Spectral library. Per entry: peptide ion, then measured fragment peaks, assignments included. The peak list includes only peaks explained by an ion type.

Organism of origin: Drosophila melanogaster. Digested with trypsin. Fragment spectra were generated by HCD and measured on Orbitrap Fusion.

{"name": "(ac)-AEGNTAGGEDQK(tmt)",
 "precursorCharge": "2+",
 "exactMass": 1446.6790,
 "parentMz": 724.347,
 "mzs": [230.170, 243.097, 255.108, 273.119, 283.103, 300.118, 301.114, 376.275, 487.307, 497.198, 504.333, 515.209, 602.334, 619.360, 748.401, 805.424, 862.446, 933.484, 1034.529],
 "intensities": [100, 10, 8, 6, 9, 6, 4, 64, 9, 20, 31, 4, 4, 24, 7, 13, 48, 18, 5],
 "ann": ["whole tag", "b2", "internal GNT-H2O", "internal GNT", "internal EGN-H2O", "b3", "internal EGN", "y1", "y2-NH3", "b5-H2O", "y2", "b5", "y3-NH3", "y3", "y4", "y5", "y6", "y7", "y8"]}
Confidence in the match: 99%

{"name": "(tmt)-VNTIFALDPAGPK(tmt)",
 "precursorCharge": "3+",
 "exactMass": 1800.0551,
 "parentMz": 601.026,
 "mzs": [120.081, 141.102, 157.134, 169.097, 185.092, 185.128, 191.118, 213.087, 219.113, 226.118, 229.118, 230.170, 237.168, 284.124, 300.155, 301.243, 329.238, 341.145, 349.723, 376.275, 443.281, 447.223, 473.328, 512.338, 516.334, 526.318, 530.349, 544.329, 629.418, 639.402, 657.413, 698.439, 776.487, 804.481, 813.466, 847.523, 875.518, 988.602, 1103.629],
 "intensities": [39, 18, 6, 19, 5, 6, 5, 6, 10, 11, 3, 31, 10, 4, 5, 7, 13, 3, 21, 40, 16, 5, 66, 3, 11, 10, 100, 78, 19, 8, 96, 84, 7, 65, 10, 3, 58, 8, 34],
 "ann": ["imm(F)", "internal PA-CO", "internal AL-CO", "internal PA", "internal DP-CO", "internal AL", "internal FA-CO", "internal DP", "internal FA", "internal PAG", "internal LD", "whole tag", "y2^2", "internal DPA", "internal ALD", "a1", "b1", "internal DPAG", "y5^2", "y1", "b2", "internal FALD", "y2", "y3-H2O", "a3", "b3-H2O", "y3", "b3", "a4", "b4-H2O", "b4", "y5", "a5", "b5", "y6", "a6", "b6", "b7", "b8"]}
Confidence in the match: 99%

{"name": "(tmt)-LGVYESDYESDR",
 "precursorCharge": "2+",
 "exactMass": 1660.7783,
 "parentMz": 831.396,
 "mzs": [136.076, 158.092, 175.119, 203.066, 230.170, 265.118, 273.119, 290.146, 293.113, 314.098, 315.259, 332.109, 343.254, 359.167, 360.151, 372.281, 377.178, 380.145, 400.275, 471.349, 489.194, 495.172, 499.344, 506.220, 634.413, 651.273, 652.256, 662.408, 669.284, 763.455, 767.283, 784.311, 791.450, 822.392, 853.332, 871.343, 878.482, 975.499, 993.509, 1000.386, 1128.577, 1156.572, 1163.449, 1257.620, 1262.517, 1285.615, 1319.538],
 "intensities": [29, 12, 75, 5, 94, 5, 10, 6, 13, 3, 30, 3, 31, 3, 12, 3, 31, 4, 41, 24, 3, 9, 43, 6, 7, 3, 5, 26, 100, 7, 3, 5, 24, 5, 3, 21, 7, 4, 62, 8, 4, 8, 18, 3, 5, 7, 28],
 "ann": ["imm(Y)", "y1-NH3", "y1", "internal SD", "whole tag", "internal YE-CO", "y2-NH3", "y2", "internal YE", "internal ESD-H2O", "a1", "internal ESD", "b1", "y3-H2O", "y3-NH3", "a2", "y3", "internal YES", "b2", "a3", "y4-NH3", "internal YESD", "b3", "y4", "a4", "y5-H2O", "y5-NH3", "b4", "y5", "a5", "y6-NH3", "y6", "b5", "prec-H2O^2", "y7-H2O", "y7", "b6", "b7-H2O", "b7", "y8", "a8", "b8", "y9", "a9", "y10", "b9", "y11"]}
Confidence in the match: 99%

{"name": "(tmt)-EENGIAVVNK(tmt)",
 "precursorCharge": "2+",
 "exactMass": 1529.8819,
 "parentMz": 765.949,
 "mzs": [230.170, 331.217, 359.212, 376.275, 460.260, 488.255, 490.318, 589.387, 602.298, 659.319, 688.455, 744.408, 756.943, 757.435, 759.492, 772.403, 843.440, 914.514, 929.597, 942.509, 1041.577, 1043.640, 1155.614, 1156.611, 1172.689],
 "intensities": [100, 18, 29, 73, 11, 16, 30, 30, 17, 31, 16, 21, 8, 13, 28, 34, 48, 6, 10, 33, 17, 8, 6, 8, 5],
 "ann": ["whole tag", "a1", "b1", "y1", "a2", "b2", "y2", "y3", "b3", "b4", "y4", "a5", "prec-H2O^2", "prec-NH3^2", "y5", "b5", "b6", "a7", "y7", "b7", "b8", "y8", "b9", "b9+i", "y9"]}
Confidence in the match: 99%